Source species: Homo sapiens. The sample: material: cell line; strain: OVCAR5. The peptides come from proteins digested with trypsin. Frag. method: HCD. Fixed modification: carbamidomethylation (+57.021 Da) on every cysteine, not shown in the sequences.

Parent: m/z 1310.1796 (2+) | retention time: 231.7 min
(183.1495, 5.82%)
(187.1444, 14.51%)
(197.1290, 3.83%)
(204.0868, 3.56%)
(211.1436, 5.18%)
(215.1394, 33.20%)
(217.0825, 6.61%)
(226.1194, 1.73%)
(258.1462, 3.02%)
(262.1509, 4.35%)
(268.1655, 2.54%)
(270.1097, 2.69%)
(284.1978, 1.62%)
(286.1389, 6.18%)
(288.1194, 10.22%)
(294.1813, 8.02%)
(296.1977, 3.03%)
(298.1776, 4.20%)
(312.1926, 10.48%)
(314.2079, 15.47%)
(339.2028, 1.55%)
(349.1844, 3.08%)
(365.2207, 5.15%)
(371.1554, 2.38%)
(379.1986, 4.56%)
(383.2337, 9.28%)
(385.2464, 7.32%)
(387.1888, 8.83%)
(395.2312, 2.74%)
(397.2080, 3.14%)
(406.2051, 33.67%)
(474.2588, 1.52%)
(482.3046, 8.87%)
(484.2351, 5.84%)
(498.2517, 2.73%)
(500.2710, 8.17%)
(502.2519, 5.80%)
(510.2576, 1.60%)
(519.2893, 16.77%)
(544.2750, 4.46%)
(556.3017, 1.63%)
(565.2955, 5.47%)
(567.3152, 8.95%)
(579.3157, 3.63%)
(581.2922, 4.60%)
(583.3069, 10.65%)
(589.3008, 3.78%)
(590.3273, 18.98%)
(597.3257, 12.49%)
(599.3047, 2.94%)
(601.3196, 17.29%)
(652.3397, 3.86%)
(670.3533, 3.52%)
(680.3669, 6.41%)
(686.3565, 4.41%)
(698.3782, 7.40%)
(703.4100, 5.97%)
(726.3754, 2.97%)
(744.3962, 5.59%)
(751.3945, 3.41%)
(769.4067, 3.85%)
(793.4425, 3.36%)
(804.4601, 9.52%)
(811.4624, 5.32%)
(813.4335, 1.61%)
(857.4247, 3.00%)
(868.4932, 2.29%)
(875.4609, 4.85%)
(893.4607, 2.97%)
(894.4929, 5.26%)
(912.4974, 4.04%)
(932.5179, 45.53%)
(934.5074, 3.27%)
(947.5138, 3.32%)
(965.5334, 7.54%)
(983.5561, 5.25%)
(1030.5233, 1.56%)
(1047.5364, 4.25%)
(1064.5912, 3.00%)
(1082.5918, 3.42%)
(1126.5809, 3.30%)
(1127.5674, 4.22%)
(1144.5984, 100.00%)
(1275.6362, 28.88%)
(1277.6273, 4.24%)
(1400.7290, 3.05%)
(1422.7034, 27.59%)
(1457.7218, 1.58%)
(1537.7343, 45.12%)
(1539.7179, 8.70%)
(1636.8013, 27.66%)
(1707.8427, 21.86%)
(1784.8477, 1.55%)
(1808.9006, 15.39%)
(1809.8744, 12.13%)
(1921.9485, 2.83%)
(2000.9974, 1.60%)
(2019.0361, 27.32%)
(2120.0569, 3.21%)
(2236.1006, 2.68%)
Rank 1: TLVADTPLTAVDFMPDGATLAIGSSR
Conf.: strong
Monoisotopic mass: 2618.3262 Da; Explained intensity: 78%; Cleavages seen: 22 of 25; From protein: Protein NEDD1 (NEDD1, Q8NHV4); Precursor neutral mass: 2618.345 Da; Stretches of unproven order: T1-L2, G17-A18, S25-R26
Ion assignments:
183.1495,int(PL-CO)
187.1444,a2
197.1290,b2-H2O
211.1436,int(PL)
215.1394,b2
217.0825,int(DT)
258.1462,int(IGS)
262.1509,y2
270.1097,int(PDG)
284.1978,int(LVA)
286.1389,int(VAD)
288.1194,int(ADT)
294.1813,int(TPL-H2O)
296.1977,b3-H2O
312.1926,int(TPL)
314.2079,b3
349.1844,y3
385.2464,b4
387.1888,int(VADT)
406.2051,y4
500.2710,b5
519.2893,y5
583.3069,b6-H2O
590.3273,y6
597.3257,int(PLTAVD)
601.3196,b6
680.3669,b7-H2O
698.3782,b7
703.4100,y7
793.4425,b8-H2O
804.4601,y8
811.4624,b8
894.4929,b9-H2O
912.4974,b9
932.5179,y10
965.5334,b10-H2O
1030.5233,y11-NH3
1047.5364,y11
1064.5912,b11-H2O
1126.5809,y12-H2O
1127.5674,y12-NH3
1144.5984,y12
1275.6362,y13
1422.7034,y14
1457.7218,b14-H2O
1537.7343,y15
1636.8013,y16
1707.8427,y17
1808.9006,y18
1921.9485,y19
2000.9974,y20-H2O
2019.0361,y20
2120.0569,y21